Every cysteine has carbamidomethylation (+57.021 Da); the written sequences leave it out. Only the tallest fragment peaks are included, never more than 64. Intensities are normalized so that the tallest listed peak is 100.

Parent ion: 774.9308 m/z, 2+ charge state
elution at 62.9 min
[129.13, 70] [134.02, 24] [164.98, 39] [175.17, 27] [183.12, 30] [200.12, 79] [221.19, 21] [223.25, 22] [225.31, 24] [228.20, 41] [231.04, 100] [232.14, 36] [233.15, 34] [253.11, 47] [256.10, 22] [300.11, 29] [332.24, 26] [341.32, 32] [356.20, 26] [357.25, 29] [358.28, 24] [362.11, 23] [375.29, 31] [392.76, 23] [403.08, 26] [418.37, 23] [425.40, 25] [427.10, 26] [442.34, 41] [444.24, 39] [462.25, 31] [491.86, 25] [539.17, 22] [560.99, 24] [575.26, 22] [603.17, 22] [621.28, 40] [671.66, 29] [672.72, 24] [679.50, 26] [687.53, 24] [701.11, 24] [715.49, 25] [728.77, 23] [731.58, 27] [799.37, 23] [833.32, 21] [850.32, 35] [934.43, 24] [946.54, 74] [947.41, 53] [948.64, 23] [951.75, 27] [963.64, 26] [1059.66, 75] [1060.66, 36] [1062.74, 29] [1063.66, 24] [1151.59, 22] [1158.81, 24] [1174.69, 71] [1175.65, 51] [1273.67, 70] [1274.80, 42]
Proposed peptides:
1. KFVDIFQQTPLGR (99%)
Chemical formula: C72H113N19O19 | Precursor error: +0.7 ppm | Backbone bonds with an ion: 7 of 12 | Protein match: E3 ubiquitin-protein ligase RNF213 (RNF213, Q63HN8) | Position in protein: 3738-3750 | Organism: Homo sapiens | Precursor neutral mass: 1547.847 Da
Peak annotations:
- 175.17: y1
- 357.25: b3-18
- 375.29: b3
- 442.34: y4
- 799.37: y7
- 946.54: y8
- 947.41: y8+i
- 1059.66: y9
- 1060.66: y9+i
- 1174.69: y10
- 1175.65: y10+i
- 1273.67: y11
- 1274.80: y11+i

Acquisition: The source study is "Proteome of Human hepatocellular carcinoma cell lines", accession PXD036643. Species of origin: Homo sapiens. Conditions of this sample: run type: fraction series; strain: HCCLM3; material: cultured cells; health: hepatocellular carcinoma; medium: DMEM with 10% fetal bovine serum; extract: whole-cell lysate tryptic peptides, high-pH reversed-phase fractionated; fraction: 2. Digestion: trypsin. The peptide ions were fragmented by HCD; the mass spectrometer was Q Exactive HF. Fragment m/z values are accurate only to about 0.5.